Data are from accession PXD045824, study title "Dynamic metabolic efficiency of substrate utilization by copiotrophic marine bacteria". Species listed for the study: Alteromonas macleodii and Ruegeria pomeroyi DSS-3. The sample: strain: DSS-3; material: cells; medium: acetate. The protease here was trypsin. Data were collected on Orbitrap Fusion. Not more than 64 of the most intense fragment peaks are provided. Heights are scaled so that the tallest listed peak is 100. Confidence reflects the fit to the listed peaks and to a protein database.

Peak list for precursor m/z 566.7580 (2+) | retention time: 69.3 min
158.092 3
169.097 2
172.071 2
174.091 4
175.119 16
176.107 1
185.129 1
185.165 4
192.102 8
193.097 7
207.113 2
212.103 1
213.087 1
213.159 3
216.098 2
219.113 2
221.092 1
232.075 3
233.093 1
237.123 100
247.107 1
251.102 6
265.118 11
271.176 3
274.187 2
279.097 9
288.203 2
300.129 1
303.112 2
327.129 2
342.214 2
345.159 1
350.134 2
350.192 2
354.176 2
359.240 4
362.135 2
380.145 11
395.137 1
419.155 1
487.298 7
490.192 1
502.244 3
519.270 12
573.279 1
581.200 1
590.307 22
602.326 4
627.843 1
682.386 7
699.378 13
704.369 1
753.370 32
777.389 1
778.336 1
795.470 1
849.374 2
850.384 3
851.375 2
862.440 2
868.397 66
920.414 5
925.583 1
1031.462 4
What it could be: {"TYDYAC(cam)ALR": "near certain, 99%"}
Mass error: -0.4 ppm
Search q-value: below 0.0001
Protein match: GMP synthase [glutamine-hydrolyzing] (guaA, Q5LRL6)
Organism: Ruegeria pomeroyi
Precursor neutral mass: 1131.501 Da
Order not fixed by the main ion series: none
Peak identities:
* 158.092 = y1-NH3
* 175.119 = y1
* 185.129 = int AL
* 232.075 = int AC(cam)
* 237.123 = a2
* 247.107 = b2-H2O
* 251.102 = int YD-CO
* 265.118 = b2
* 271.176 = y2-NH3
* 279.097 = int YD
* 288.203 = y2
* 303.112 = int AC(cam)A
* 342.214 = y3-NH3
* 345.159 = int C(cam)AL
* 350.134 = int DYA
* 359.240 = y3
* 362.135 = b3-H2O
* 380.145 = b3
* 395.137 = int YAC(cam)
* 502.244 = y4-NH3
* 519.270 = y4
* 573.279 = y5-NH3
* 590.307 = y5
* 753.370 = y6
* 850.384 = y7-H2O
* 851.375 = y7-NH3
* 868.397 = y7
* 1031.462 = y8
Probable co-eluting peptide: GANGVGYTNYPDNVVR/3 at m/z 565.94, with y2 274.187, b4 300.129, y4 487.298, y5 602.326, y6 699.378, y7 862.440